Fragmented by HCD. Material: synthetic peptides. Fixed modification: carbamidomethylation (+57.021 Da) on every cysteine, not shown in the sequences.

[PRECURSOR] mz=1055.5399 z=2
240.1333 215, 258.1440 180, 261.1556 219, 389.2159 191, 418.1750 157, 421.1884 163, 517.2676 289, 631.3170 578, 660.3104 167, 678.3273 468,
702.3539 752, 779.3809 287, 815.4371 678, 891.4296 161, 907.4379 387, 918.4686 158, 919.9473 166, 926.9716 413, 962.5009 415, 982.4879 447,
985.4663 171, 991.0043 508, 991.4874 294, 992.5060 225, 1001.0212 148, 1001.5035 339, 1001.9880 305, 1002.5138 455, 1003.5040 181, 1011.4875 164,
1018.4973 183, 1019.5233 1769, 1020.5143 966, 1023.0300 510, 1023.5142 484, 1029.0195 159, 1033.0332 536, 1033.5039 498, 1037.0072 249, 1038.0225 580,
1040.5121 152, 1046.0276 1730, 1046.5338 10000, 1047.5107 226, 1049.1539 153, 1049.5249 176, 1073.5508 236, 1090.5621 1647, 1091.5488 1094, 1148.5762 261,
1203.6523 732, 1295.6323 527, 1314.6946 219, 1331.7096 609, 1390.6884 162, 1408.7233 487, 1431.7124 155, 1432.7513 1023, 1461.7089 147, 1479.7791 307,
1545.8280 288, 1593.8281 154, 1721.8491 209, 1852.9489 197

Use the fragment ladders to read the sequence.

Given a precursor m/z of 1055.5399 and a charge of 2+, the neutral mass equals 2109.065 Da.

Take water plus a proton (19.018) as the start and read the y series from the C-terminus:
y2 261.1556: +242.1378 = a gap (could be E + L/I, or K + N, in either order)
y3 389.2159: +128.0603 = Q
y4 517.2676: +128.0517 = Q
y5 631.3170: +114.0494 = N
y6 702.3539: +71.0369 = A
y7 815.4371: +113.0832 = L/I
y8 962.5009: +147.0638 = F
y9 1019.5233: +57.0224 = G
y10 1090.5621: +71.0388 = A
y11 1203.6523: +113.0902 = L/I
y12 1331.7096: +128.0573 = Q
y13 1432.7513: +101.0417 = T
y14 1545.8280: +113.0767 = L/I
Remainder from the last y ion to MH+: 564.24 = a gap that this step does not resolve

With a proton (1.007) as the starting point, the b ladder from the N-terminus reads:
b2 258.1440: +257.1367 = a gap (could be E + K, or R + T, in either order)
b3 418.1750: +160.0310 = C(+57.02)
b5 678.3273: +260.1523 = a gap (could be F + L/I, in either order)
b6 779.3809: +101.0536 = T
b7 907.4379: +128.0570 = Q
b8 1020.5143: +113.0764 = L/I
b9 1091.5488: +71.0345 = A
b10 1148.5762: +57.0274 = G
b11 1295.6323: +147.0561 = F
b12 1408.7233: +113.0910 = L/I
b13 1479.7791: +71.0558 = A
b14 1593.8281: +114.0490 = N

Across the two ladders, b 418.1750 to the complement of y 1545.8280: 147.08 = F

What the steps support is [gap 257.1367]CFLTQLAGFLANQQ[gap 242.1378]; they leave the rest open. Leu and Ile weigh the same, so both are written L.

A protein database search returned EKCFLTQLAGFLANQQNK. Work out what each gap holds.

257.1367 = EK (calculated 257.138)
242.1378 = NK (calculated 242.138)
Its calculated mass is 2109.068 Da, and the precursor gives 2109.065.

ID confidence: 99%
Ions assigned:
ion	m/z
b2-18	240.13
b2	258.14
y2	261.16
y3	389.22
b3	418.18
int. CFL	421.19
y4	517.27
y5	631.32
b5-18	660.31
b5	678.33
y6	702.35
b6	779.38
y7	815.44
b7	907.44
y16-17(2+)	918.47
y16(2+)	926.97
y8	962.50
b17(2+)	982.49
y17(2+)	991.00
b8-18	1002.51
b8-17	1003.50
y9	1019.52
b8	1020.51
p-18(2+)	1046.53
b9-18	1073.55
y10	1090.56
b9	1091.55
b10	1148.58
y11	1203.65
b11	1295.63
y12-17	1314.69
y12	1331.71
b12	1408.72
y13	1432.75
b13	1479.78
y14	1545.83
b14	1593.83
b15	1721.85
y16	1852.95